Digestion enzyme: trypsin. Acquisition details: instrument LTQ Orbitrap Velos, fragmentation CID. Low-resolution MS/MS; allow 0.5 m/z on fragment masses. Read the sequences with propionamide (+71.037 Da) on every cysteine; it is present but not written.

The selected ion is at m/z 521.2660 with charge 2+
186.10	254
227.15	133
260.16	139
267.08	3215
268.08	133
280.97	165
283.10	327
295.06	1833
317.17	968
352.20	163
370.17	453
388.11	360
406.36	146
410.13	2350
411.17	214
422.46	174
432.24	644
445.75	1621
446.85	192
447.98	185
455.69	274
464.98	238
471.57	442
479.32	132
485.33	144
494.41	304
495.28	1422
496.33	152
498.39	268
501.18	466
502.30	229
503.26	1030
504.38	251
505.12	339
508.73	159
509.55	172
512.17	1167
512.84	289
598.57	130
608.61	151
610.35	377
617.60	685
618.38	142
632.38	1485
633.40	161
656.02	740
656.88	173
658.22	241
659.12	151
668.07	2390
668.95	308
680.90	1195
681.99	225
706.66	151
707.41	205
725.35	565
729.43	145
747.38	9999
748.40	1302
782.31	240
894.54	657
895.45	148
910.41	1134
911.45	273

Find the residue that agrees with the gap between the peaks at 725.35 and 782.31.
The residue matching the gap of 56.96 is glycine (G), residue mass 57.02.

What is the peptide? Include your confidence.
FFDISDGKI (99%)

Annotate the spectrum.
267.08 is a2, 295.06 is b2, 317.17 is y3, 410.13 is b3, 411.17 is b3+i, 432.24 is y4, 495.28 is a4, 501.18 is y5-H2O, 512.17 is p-H2O^2, 610.35 is b5, 632.38 is y6, 633.40 is y6+i, 707.41 is b6-H2O, 725.35 is b6, 747.38 is y7, 748.40 is y7+i, 782.31 is b7, 894.54 is y8, 895.45 is y8+i, 910.41 is b8, 911.45 is b8+i

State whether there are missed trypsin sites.
Total missed: 1 (after K8).